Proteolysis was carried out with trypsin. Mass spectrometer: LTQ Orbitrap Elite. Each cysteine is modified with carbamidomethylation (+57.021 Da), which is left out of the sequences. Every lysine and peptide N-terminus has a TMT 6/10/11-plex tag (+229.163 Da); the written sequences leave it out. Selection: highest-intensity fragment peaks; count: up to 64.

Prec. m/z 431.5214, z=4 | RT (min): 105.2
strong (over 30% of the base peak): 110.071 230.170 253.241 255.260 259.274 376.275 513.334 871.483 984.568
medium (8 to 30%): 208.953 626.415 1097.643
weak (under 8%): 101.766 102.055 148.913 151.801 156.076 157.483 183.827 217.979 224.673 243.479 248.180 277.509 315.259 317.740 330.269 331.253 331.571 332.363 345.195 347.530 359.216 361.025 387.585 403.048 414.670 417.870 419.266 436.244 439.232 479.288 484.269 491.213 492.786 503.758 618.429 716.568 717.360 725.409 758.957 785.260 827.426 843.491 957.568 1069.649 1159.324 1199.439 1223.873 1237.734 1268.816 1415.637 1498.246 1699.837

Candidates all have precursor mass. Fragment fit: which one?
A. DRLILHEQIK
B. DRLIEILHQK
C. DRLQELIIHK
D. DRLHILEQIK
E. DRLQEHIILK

DRLQELIIHK, listed as C.

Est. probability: 99%
Interpreted peaks: 376.275 (y1); 110.071 (Imm-H); 513.334 (y2); 230.170 (cleaved tag); 984.568 (b6); 871.483 (b5); 1097.643 (b7); 626.415 (y3); 492.786 (b6²⁺); 484.269 (b2-NH3); 1069.649 (a7); 725.409 (b4-NH3); 843.491 (a5); 345.195 (b1); 436.244 (b5²⁺); 102.055 (Imm-E)